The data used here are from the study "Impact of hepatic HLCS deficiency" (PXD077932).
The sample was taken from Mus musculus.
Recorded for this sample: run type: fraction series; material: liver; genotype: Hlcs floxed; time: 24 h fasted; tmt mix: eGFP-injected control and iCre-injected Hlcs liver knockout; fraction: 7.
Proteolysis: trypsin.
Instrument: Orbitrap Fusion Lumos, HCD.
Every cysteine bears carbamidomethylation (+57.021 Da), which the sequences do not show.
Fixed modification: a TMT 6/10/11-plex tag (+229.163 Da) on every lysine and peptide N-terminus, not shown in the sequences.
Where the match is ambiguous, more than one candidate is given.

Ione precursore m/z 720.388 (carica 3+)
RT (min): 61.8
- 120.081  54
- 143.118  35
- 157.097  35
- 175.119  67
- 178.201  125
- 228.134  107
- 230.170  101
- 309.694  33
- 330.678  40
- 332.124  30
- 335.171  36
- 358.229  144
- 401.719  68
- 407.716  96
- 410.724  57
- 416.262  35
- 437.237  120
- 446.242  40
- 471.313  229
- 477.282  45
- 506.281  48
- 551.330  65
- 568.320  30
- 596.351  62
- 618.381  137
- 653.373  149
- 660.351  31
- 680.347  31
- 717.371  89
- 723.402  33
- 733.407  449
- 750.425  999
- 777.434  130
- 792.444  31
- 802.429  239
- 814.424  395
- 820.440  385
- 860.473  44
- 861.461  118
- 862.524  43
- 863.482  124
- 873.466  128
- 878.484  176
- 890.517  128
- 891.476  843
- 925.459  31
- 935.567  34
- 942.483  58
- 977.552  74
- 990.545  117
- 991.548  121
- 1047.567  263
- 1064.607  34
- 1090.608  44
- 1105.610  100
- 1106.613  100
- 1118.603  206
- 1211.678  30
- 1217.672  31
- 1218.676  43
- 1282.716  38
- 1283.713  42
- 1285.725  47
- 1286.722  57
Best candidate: QLFDSAVGAVQPGPM[+15.9949]LQR (confident, 99%)
Molecular formula: C92[13C]4H156N25[15N]O28S
Calculated monoisotopic mass: 2158.1408 Da
Intensity explained: 80%
Bonds covered: 15 of 17
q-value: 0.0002
Protein match: Glycerate kinase (Glyctk, Q8QZY2)
Observed mass: 2158.142 Da
Fragment ions:
175.119  y1
416.262  y3
660.351  y5
330.678  y5(2+)
717.371  y6
814.424  y7
407.716  y7(2+)
942.483  y8
358.229  b1
471.313  b2
618.381  b3
733.407  b4
820.440  b5
891.476  b6
990.545  b7
1047.567  b8
1118.603  b9
1217.672  b10
596.351  y5-CH4SO
653.373  y6-CH4SO
750.425  y7-CH4SO
878.484  y8-CH4SO
925.459  y8-NH3
977.552  y9-CH4SO
1105.610  y11-CH4SO
802.429  b5-H2O
873.466  b6-H2O
792.444  a5
863.482  a6
1090.608  a9
157.097  int. VG
228.134  int. VQ
120.081  imm. F
230.170  intact tag
991.548  b7 M+1
1106.613  y11-CH4SO M+1
1218.676  b10 M+1